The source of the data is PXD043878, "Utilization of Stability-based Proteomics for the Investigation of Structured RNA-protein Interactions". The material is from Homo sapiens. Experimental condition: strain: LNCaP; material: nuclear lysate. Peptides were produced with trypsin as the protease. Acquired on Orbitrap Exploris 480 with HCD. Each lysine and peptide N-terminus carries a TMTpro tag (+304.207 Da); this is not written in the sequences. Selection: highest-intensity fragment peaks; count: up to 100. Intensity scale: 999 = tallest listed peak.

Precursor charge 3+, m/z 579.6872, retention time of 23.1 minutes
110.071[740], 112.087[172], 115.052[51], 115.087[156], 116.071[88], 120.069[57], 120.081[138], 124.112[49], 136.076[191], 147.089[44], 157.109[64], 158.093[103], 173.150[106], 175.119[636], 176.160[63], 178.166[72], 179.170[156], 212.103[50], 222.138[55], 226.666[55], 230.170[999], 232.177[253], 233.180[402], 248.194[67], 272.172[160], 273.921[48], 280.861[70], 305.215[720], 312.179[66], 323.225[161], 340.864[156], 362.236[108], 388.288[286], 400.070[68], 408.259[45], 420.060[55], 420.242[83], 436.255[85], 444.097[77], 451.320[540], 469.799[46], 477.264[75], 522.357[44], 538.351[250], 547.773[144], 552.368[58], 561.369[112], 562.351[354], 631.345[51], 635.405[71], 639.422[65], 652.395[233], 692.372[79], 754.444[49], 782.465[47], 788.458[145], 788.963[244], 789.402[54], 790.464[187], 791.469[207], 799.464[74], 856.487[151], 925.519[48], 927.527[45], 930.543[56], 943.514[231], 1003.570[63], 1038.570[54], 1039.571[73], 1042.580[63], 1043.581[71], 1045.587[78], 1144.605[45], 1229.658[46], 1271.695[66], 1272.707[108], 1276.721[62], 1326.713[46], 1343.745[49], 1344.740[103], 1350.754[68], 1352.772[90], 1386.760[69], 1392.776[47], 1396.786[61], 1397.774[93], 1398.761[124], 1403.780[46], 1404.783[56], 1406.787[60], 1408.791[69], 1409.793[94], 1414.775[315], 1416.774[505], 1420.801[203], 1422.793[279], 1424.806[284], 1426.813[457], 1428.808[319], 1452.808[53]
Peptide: GKSGFNSK - 0.90
Elemental formula: C59[13C]21H132N14[15N]6O21 | Theoretical neutral mass: 1736.0403 Da | Precursor mass error: -0.3 ppm | Explained intensity: 17% | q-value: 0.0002 | Measured neutral mass: 1736.040 Da | Residues whose order the peaks leave open: none
Labelled peaks: 120.081 Imm-F, 305.215 whole tag, 362.236 b1, 451.320 y1, 469.799 b4²⁺, 538.351 y2, 652.395 y3, 799.464 y4, 856.487 y5, 943.514 y6